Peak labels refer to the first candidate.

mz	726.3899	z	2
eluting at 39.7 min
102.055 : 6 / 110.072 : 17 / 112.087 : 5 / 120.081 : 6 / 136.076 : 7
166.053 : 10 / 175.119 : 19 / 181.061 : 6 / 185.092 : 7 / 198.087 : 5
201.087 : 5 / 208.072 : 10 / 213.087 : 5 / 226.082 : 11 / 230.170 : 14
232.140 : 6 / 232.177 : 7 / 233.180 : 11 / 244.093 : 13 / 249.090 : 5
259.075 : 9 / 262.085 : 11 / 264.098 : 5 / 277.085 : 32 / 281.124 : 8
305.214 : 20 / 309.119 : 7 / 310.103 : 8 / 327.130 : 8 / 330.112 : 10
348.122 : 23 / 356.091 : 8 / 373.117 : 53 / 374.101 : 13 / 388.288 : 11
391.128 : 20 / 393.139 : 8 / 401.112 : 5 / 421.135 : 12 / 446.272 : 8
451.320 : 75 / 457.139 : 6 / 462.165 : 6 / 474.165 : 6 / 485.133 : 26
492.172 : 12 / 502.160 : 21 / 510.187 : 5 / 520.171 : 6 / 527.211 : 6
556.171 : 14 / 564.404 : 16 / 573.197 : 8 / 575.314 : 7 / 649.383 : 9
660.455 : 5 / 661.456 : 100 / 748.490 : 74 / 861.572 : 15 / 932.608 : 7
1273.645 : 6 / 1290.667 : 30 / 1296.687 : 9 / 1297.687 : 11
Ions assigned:
- 451.320: y1
- 564.404: y2
- 661.456: y3
- 748.490: y4
- 861.572: y5
- 932.608: y6
- 244.093: b2
- 391.128: b3
- 520.171: b4
- 226.082: b2-H2O
- 327.130: b3-CH4SO
- 373.117: b3-H2O
- 374.101: b3-NH3
- 502.160: b4-H2O
- 527.211: b5-CH4SO
- 573.197: b5-H2O
- 102.055: a1
- 492.172: a4
- 185.092: internal-SP
- 201.087: internal-EA
- 249.090: internal-M[Oxidation]E-CO
- 259.075: internal-M[Oxidation]E-H2O
- 262.085: internal-NM[Oxidation]
- 277.085: internal-M[Oxidation]E
- 330.112: internal-M[Oxidation]EA-H2O
- 348.122: internal-M[Oxidation]EA
- 462.165: internal-NM[Oxidation]EA
- 305.214: intact tag
Peptide matches:
1. ENM[Oxidation]EAISPLK[TMTpro] - very strong
Mods: oxidation on M3 and a TMTpro tag on K10 | Calculated mass: 1450.7662 Da | Precursor error: -0.7 ppm | Protein's organism: Homo sapiens | Precursor neutral mass: 1450.765 Da

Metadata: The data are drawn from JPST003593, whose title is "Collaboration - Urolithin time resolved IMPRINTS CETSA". The sample analysed here came from Homo sapiens. Time-resolved IMPRINTS-CETSA was used to profile changes in protein thermal stability and abundance in HEK293 cells treated with urolithin. Cells from three biological replicates treated with DMSO or urolithin for 30 min, 2 h, 6 h and 12 h were heated and multiplexed with TMT16 labels, and each multiplex was fractionated before LC-MS. The sample: strain: HEK293; material: cells; fraction: 2. The proteins were cleaved with trypsin. Recorded with HCD fragmentation (instrument: Q Exactive).